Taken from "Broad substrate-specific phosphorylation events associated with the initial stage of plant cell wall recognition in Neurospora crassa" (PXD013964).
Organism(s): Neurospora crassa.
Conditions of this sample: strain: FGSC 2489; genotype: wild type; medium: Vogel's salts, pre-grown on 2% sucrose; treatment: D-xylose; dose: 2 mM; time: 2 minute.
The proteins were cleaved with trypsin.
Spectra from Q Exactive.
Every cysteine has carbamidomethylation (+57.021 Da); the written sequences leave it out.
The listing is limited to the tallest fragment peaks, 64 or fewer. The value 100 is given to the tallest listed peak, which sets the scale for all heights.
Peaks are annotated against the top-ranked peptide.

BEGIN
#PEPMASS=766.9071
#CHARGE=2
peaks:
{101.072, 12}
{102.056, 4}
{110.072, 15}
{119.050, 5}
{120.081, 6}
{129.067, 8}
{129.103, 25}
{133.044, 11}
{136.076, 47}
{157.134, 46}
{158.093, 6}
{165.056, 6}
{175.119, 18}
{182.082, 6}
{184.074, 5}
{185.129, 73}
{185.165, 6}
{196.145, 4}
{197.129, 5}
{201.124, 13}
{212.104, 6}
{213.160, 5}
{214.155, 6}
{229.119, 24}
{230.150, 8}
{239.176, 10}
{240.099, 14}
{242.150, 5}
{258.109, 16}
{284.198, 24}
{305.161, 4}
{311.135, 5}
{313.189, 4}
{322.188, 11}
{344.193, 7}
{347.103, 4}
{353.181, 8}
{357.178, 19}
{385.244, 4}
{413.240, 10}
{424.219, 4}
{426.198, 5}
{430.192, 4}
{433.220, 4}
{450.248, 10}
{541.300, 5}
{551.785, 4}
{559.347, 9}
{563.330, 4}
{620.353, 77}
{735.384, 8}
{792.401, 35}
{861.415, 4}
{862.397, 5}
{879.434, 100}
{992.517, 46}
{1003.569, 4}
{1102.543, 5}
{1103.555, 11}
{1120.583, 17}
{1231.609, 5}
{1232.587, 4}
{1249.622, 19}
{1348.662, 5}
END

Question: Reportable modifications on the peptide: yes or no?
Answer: Modifications to report: none.

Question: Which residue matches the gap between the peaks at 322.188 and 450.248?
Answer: Peak-to-peak difference 128.060; matches glutamine (Q), residue mass 128.059.

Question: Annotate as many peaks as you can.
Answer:
175.119	y1 +R
322.188	y2 +F
450.248	y3 +Q
563.330	y4 +L
620.353	y5 +G
735.384	y6 +D
792.401	y7 +G
879.434	y8 +S
992.517	y9 +I
1120.583	y10 +Q
1249.622	y11 +E
185.129	b2 +AL
284.198	b3 +V
413.240	b4 +E
541.300	b5 +Q
158.093	y1-NH3
305.161	y2-NH3
433.220	y3-NH3
861.415	y8-H2O
1103.555	y10-NH3
551.785	y10-H2O 2+
1231.609	y11-H2O
1232.587	y11-NH3
157.134	a2
385.244	a4
185.165	LV-CO internal
201.124	IS internal
213.160	LV internal
214.155	QI-CO internal
229.119	VE internal
240.099	EQ-H2O internal
242.150	QI internal
258.109	EQ internal
357.178	VEQ internal
101.072	immonium Q
102.056	immonium E
120.081	immonium F

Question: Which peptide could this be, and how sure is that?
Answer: ALVEQISGDGLQFR
Estimated probability: 0.99

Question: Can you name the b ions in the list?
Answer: b2, b3, b4 and b5.

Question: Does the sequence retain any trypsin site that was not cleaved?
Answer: Missed cleavages: none.